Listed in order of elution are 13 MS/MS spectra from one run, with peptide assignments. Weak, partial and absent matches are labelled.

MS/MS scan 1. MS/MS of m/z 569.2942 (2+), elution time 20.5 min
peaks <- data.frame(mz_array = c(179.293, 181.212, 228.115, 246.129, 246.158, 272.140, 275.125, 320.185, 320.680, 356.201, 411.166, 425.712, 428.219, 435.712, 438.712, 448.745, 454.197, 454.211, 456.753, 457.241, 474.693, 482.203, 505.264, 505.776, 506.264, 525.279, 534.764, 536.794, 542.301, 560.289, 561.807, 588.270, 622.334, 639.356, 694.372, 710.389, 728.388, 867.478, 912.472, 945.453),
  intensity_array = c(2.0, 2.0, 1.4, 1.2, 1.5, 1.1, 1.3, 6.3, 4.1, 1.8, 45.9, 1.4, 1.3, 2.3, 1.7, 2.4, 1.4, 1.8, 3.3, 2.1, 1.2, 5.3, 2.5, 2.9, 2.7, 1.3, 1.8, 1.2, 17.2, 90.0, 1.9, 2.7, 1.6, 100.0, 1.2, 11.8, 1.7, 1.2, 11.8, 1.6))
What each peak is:
y2	246.158
y6 2+	320.185
b3-NH3	411.166
y4-NH3	428.219
b4-NH3	482.203
y9 2+	505.264
y5-NH3	525.279
y5	542.301
precursor-H2O 2+	560.289
y6-NH3	622.334
y6	639.356
y7	710.389
y8	912.472
b9-H2O	945.453
Peptide: QPW[Oxidation]APPQAAR
Est. probability: 75%
Other candidates: other 25%

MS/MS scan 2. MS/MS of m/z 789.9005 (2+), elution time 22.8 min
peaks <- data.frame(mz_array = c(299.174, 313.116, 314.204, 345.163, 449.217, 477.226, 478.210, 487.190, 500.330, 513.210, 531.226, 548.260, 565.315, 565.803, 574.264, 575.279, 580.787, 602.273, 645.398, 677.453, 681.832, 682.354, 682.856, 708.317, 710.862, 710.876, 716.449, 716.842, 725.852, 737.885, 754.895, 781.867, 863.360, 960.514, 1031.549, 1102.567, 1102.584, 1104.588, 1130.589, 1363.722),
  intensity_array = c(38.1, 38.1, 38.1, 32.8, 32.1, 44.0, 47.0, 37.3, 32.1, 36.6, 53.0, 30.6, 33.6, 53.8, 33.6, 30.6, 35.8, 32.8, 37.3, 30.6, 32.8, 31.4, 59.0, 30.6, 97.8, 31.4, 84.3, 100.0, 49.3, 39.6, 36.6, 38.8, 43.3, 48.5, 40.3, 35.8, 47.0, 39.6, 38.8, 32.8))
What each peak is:
b4-H2O	345.163
b6-NH3	531.226
y5	645.398
y12 2+	682.354
b14-NH3 2+	708.317
y13 2+	710.862
y6	716.449
b14 2+	716.842
b9	863.360
y8	960.514
y9	1031.549
y10	1102.584
y12	1363.722
Peptide: ASGFNAAEDAQTLRK
Est. probability: 99%
Other candidates: -
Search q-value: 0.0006

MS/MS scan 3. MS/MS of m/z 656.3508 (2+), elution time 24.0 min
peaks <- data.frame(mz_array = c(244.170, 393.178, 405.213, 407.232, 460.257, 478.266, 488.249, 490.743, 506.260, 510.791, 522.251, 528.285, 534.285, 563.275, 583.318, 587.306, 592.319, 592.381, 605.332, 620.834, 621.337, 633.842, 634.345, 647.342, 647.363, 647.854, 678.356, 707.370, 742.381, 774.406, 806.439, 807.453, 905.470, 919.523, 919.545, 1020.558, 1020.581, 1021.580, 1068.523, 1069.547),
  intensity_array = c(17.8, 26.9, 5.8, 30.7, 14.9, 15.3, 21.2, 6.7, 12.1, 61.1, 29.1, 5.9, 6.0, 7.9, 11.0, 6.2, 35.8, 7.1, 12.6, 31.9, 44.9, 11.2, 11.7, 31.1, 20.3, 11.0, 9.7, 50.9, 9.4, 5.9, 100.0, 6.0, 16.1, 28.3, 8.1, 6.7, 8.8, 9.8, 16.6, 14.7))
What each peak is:
y2	244.170
b4	393.178
y3	407.232
y7 2+	460.257
a5	478.266
b5-H2O	488.249
b5	506.260
y8 2+	510.791
y4	522.251
y9-H2O 2+	583.318
y9 2+	592.319
b6	605.332
y10 2+	620.834
y10 2+ isotope	621.337
precursor-H2O 2+	647.342
y5	707.370
y6	806.439
b8	905.470
y7	919.523
y8	1020.581
y8 isotope	1021.580
b9	1068.523
Peptide: AGYTLVK[Carbamidomethyl]DYPK
Est. probability: 70%
Other candidates: other 30%

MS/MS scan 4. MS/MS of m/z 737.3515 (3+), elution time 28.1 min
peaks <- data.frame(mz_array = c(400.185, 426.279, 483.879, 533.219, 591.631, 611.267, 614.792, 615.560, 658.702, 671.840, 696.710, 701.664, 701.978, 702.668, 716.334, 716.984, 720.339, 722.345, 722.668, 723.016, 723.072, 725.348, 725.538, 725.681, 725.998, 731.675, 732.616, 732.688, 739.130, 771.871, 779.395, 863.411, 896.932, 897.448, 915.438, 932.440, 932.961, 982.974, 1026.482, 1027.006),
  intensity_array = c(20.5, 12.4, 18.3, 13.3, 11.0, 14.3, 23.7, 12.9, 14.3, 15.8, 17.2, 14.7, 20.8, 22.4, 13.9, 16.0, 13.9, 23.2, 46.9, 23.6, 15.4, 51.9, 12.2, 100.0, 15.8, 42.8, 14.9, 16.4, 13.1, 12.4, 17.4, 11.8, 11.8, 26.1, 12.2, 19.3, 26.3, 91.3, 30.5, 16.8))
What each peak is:
b4-H2O	400.185
b5	533.219
b11 2+	614.792
precursor-NH3 3+	731.675
y7-H2O	863.411
y15 2+	896.932
y16 2+	932.440
y17 2+	982.974
y18 2+	1026.482
Peptide: [Carbamidomethyl]-TSTADYASFKVTGENDKYR
Est. probability: 35%
Other candidates: other 65%

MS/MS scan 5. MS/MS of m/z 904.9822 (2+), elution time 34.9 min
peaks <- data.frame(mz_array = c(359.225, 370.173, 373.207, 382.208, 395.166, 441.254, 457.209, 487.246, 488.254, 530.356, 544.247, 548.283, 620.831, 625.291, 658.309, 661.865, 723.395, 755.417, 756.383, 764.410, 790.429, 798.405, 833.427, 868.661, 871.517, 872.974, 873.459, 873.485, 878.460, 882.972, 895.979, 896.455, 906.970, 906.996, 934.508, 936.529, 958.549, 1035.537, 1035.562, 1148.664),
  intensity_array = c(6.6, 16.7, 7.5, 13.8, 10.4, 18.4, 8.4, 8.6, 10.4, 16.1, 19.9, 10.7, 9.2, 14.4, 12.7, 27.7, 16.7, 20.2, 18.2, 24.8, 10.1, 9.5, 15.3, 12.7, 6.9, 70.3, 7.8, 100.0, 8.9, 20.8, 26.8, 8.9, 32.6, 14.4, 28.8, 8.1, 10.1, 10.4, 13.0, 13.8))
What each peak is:
b4-H2O	370.173
b5	487.246
y12 2+	661.865
b8-H2O	756.383
y6	764.410
precursor-H2O 2+	895.979
precursor-NH3 2+	896.455
y8	934.508
y9	1035.562
y10	1148.664
Peptide: VNSSVSSLTGLM[Oxidation]SNIRK
Est. probability: 85%
Other candidates: other 15%
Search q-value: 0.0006

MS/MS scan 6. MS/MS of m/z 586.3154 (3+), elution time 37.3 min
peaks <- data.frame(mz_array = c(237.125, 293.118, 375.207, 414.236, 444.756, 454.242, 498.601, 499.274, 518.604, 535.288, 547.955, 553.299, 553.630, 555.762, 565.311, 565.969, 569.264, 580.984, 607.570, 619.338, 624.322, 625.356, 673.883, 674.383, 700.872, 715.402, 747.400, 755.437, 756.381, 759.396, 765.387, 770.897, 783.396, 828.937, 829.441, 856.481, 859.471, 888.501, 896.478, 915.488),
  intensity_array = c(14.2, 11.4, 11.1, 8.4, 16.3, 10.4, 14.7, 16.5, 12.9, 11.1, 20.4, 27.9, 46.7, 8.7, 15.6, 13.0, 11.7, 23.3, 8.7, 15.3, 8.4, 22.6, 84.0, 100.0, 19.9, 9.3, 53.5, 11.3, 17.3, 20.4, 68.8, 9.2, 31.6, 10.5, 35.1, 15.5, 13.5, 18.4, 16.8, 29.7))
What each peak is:
y13 3+	553.299
y13 3+ isotope	553.630
b5	619.338
y11 2+	700.872
y12-H2O 2+	756.381
y12 2+	765.387
y6	783.396
y13 2+	829.441
y7	896.478
Peptide: VKEYVQ[Deamidated]LISKYEEK
Est. probability: 50%
Other candidates: other 50%

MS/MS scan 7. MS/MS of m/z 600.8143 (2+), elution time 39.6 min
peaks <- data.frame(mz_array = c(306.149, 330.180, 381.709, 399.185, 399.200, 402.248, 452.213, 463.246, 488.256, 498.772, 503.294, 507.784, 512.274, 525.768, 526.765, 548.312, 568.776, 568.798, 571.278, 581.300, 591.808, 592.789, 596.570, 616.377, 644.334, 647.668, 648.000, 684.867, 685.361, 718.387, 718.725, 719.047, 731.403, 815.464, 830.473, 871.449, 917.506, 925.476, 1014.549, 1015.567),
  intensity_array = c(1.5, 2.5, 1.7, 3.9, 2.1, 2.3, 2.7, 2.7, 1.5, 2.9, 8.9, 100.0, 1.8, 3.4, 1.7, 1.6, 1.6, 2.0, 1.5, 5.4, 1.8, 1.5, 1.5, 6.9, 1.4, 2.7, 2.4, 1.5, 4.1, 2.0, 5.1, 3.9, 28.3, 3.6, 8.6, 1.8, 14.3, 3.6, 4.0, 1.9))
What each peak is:
internal PSVD	399.185
y3	402.248
b5-H2O	452.213
y9-H2O 2+	498.772
y4	503.294
y9 2+	507.784
internal PSVDI	512.274
precursor-H2O 2+	591.808
y5	616.377
y6	731.403
y7	830.473
y8	917.506
y9	1014.549
Peptide: DAPSVDITNIR
Est. probability: 99%
Other candidates: -
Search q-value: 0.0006

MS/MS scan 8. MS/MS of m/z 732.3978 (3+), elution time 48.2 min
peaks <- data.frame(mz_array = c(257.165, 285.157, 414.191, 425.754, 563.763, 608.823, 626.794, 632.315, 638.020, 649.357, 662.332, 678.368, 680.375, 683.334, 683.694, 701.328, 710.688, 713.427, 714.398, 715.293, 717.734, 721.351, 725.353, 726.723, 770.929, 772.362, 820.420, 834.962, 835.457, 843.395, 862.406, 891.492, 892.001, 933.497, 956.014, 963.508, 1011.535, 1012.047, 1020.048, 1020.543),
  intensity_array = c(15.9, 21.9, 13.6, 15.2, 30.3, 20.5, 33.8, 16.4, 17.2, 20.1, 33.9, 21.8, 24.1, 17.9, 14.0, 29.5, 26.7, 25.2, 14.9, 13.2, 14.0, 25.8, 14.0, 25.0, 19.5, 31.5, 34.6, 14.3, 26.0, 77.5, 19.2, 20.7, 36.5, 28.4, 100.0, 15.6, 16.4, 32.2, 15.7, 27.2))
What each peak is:
a2	257.165
b2	285.157
b3	414.191
y11 2+	649.357
precursor-NH3 3+	726.723
y13 2+	770.929
y14 2+	834.962
y14 2+ isotope	835.457
y15 2+	891.492
y15 2+ isotope	892.001
y16 2+	956.014
b8	1011.535
y17 2+	1020.048
y17 2+ isotope	1020.543
Peptide: [Carbamidomethyl]-VQELQDKLSPLAQELRDR
Est. probability: 35%
Other candidates: other 65%

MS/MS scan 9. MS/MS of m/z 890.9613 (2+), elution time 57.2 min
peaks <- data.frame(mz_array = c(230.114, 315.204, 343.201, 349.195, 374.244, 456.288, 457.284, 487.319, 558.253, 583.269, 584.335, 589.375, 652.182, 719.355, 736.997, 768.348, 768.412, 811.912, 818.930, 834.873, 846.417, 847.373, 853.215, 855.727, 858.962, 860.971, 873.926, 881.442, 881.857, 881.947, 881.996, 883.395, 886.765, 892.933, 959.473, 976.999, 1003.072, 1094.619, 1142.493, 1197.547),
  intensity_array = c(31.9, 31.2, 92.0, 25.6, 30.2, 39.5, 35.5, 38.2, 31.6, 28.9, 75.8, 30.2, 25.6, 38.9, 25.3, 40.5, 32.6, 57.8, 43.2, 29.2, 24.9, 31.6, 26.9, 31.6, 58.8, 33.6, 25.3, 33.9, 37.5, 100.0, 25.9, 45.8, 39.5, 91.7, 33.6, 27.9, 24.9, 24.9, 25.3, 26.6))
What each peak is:
y3	374.244
y4	487.319
b5	558.253
b7-H2O	768.348
y14 2+	818.930
precursor-CH4SO 2+	858.962
precursor-H2O 2+	881.947
y9	1094.619
Peptide: [Carbamidomethyl]-SPTSQEVM[Oxidation]FLTIQVK
Est. probability: 40%
Other candidates: other 60%

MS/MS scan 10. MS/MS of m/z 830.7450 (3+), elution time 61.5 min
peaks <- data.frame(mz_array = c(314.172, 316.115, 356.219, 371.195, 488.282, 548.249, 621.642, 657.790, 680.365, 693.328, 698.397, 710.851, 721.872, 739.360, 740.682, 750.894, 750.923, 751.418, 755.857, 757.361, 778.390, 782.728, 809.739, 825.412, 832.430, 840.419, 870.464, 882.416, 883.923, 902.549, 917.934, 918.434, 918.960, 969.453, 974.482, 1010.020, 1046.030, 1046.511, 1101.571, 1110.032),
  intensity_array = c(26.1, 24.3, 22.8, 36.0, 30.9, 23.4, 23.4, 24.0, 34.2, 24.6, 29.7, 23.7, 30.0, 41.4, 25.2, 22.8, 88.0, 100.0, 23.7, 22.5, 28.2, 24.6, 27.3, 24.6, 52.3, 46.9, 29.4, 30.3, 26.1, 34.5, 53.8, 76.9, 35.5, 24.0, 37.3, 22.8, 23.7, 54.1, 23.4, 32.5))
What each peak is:
b15 2+	757.361
y16 2+	882.416
y17 2+	917.934
y17 2+ isotope	918.434
y18 2+	974.482
y21 2+	1110.032
Peptide: ASLEAAIADAEQ[Deamidated]RGEM[Oxidation]AVKDAQAK
Est. probability: 45%
Other candidates: ASLEAAIADAEQRGEM[Oxidation]AVKDAQ[Deamidated]AK 10%; other 45%

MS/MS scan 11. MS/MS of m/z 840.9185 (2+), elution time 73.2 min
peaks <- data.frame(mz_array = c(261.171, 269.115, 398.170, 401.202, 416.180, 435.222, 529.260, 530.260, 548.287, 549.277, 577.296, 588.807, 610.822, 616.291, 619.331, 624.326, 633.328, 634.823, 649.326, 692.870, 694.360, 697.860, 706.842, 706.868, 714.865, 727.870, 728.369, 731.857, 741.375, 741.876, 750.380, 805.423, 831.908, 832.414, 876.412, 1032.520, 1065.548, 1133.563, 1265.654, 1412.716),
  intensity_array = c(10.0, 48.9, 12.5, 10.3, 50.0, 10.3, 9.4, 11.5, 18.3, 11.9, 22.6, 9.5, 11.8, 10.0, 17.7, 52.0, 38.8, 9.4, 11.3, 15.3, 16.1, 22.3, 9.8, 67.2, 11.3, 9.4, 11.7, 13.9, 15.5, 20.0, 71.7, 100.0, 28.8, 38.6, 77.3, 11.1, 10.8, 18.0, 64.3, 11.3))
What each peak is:
y2	269.115
y3-H2O	398.170
y3	416.180
internal SLFS	435.222
y4	529.260
b5-H2O	530.260
y5	616.291
b11-H2O 2+	624.326
b11 2+	633.328
b6	649.326
b12-H2O 2+	697.860
b12 2+	706.868
y12 2+	731.857
b13-H2O 2+	741.375
b13-NH3 2+	741.876
b13 2+	750.380
b7	805.423
precursor-H2O 2+	831.908
precursor-NH3 2+	832.414
y7	876.412
y8	1032.520
b9	1065.548
y9	1133.563
b11	1265.654
b12	1412.716
Peptide: AFTDLTRPYSLFSY
Est. probability: 99%
Other candidates: -
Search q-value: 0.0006

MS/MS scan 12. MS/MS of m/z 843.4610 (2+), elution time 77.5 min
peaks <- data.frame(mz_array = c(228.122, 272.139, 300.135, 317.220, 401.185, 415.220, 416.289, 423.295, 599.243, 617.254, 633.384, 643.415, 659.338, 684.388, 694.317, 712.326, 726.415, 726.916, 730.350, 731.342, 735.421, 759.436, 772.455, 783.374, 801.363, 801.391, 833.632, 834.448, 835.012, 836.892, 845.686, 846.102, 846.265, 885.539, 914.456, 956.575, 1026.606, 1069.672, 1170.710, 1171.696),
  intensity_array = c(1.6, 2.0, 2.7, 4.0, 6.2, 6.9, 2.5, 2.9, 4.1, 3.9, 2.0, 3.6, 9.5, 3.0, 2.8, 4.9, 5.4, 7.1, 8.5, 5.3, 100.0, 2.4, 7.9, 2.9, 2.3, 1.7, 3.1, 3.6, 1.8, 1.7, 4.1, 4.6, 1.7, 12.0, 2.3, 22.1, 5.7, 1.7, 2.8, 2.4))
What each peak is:
internal PW[Oxidation]-CO	272.139
internal PW[Oxidation]	300.135
y3	317.220
internal PW[Oxidation]T	401.185
y4	416.289
b5-H2O	599.243
b5	617.254
y6	643.415
b6-H2O	712.326
y13-H2O 2+	726.415
y13-NH3 2+	726.916
b6	730.350
y13 2+	735.421
y7	772.455
b7-H2O	783.374
b7	801.391
precursor-H2O 2+	834.448
y8	885.539
b8	914.456
y9	956.575
y10	1069.672
y11	1170.710
Peptide: SEPW[Oxidation]TLALENIVGIK
Est. probability: 70%
Other candidates: SEP[Oxidation]WTLALENIVGIK 5%; other 25%

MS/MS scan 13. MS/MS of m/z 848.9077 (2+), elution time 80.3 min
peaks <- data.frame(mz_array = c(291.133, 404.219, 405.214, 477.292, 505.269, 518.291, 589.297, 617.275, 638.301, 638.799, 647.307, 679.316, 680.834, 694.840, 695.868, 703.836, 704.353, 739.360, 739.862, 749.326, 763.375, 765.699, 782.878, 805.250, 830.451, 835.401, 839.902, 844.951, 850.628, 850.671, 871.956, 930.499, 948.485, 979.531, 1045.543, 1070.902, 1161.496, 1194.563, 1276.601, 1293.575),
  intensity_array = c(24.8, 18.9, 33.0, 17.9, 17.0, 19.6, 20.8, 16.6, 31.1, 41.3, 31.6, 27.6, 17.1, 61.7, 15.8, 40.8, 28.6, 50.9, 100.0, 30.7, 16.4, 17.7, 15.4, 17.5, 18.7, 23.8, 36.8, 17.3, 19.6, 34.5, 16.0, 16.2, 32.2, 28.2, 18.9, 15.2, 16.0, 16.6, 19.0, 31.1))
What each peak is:
y3	291.133
y4	404.219
b4	405.214
y5	505.269
b5	518.291
y6-NH3	617.275
y7	749.326
b7	835.401
precursor-H2O 2+	839.902
b8	948.485
y10-H2O	1161.496
b11	1293.575
Peptide: VSAFIDW[Oxidation]IDETIASN
Est. probability: 70%
Other candidates: other 30%

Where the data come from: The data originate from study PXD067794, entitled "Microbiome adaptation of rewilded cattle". Derived from Bos taurus. The study examines the gut microbiome of a herd of rewilded cattle foraging on forest plants, grasses and seaweeds, using metagenomics, metaproteomics and plant DNA sequencing. Faecal samples from one collection period were analysed by metaproteomics to see which forages are digested and how microbial functions look. Sample details: material: feces; setting: rewilded free-ranging herd, forest and coastal foraging; extract: microbial cell protein, in-gel tryptic digest. Protein cleavage by trypsin. Which instrument? timsTOF Pro.